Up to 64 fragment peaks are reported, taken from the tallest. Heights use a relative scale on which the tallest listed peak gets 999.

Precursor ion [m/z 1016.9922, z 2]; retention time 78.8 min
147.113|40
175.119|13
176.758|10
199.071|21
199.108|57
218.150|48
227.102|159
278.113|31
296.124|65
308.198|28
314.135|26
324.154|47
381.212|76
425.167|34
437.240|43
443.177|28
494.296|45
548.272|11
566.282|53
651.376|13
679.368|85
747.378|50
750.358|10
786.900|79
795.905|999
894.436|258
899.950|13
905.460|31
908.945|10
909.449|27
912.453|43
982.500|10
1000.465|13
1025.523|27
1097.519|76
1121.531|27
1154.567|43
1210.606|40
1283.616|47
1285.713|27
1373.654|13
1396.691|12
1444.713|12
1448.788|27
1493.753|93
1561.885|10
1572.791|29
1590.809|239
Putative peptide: ESPEPPLEELW(+15.99)TDIYAK (0.70)
Assigned peaks: 795.905 -> y13^2+, 894.436 -> y7-H2O, 1590.809 -> y13, 227.102 -> PE internal, 1493.753 -> y12, 679.368 -> PPLEEL internal, 786.900 -> y13-H2O^2+, 381.212 -> y3, 296.124 -> b3-H2O, 199.108 -> PE-CO internal, 566.282 -> PPLEE internal, 747.378 -> y12^2+, 218.150 -> y2, 324.154 -> PEP internal, 1283.616 -> y10, 494.296 -> y4, 912.453 -> y7, 437.240 -> EPPL internal, 1154.567 -> y9, 147.113 -> y1, 425.167 -> b4-H2O, 1572.791 -> y13-H2O, 308.198 -> PPL internal, 443.177 -> b4, 1121.531 -> b10, 1025.523 -> y8, 314.135 -> b3, 199.071 -> b2-H2O, 899.950 -> y15-H2O^2+, 1396.691 -> y11, 908.945 -> y15^2+, 750.358 -> b7

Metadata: Source species: Paracoccus denitrificans SD1. Recorded for this sample: material: cells. Digestion was done with trypsin. Run on Orbitrap Exploris 480, fragmented with HCD.